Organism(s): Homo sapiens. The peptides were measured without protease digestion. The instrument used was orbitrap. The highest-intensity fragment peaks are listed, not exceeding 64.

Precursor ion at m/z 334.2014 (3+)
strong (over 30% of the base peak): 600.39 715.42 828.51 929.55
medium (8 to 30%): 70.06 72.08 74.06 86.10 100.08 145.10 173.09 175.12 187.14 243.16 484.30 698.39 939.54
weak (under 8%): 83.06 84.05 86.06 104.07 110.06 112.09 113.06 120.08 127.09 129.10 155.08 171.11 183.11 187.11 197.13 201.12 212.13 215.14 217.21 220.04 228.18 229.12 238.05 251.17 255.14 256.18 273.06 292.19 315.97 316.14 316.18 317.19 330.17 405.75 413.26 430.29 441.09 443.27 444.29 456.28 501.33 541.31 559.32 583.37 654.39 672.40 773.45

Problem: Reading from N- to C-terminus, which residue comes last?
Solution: Arginine (R).

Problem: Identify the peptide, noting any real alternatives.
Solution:
1) ATLDVAVRR (very strong, 99%)

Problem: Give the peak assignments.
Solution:
72.08: immonium V
74.06: immonium T
86.10: immonium L/I
112.09: immonium R-NH3
145.10: a2+
155.08: b2-H2O+
171.11: int. VA
173.09: b2+
175.12: y1+
187.14: int. TL-CO
197.13: int. TL-H2O
201.12: int. LD-CO
215.14: int. TL
228.18: int. VR-CO
229.12: int. LD
251.17: y4++
256.18: int. VR
292.19: y5-NH3++
330.17: int. TLD
405.75: y7-H2O++
413.26: y3-NH3+
430.29: y3+
456.28: y8-H2O++
484.30: y4-NH3+
501.33: y4+
583.37: y5-NH3+
600.39: y5+
698.39: y6-NH3+
715.42: y6+
828.51: y7+
929.55: y8+

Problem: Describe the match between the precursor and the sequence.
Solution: The computed m/z is 334.2015; the error is therefore -0.2 ppm.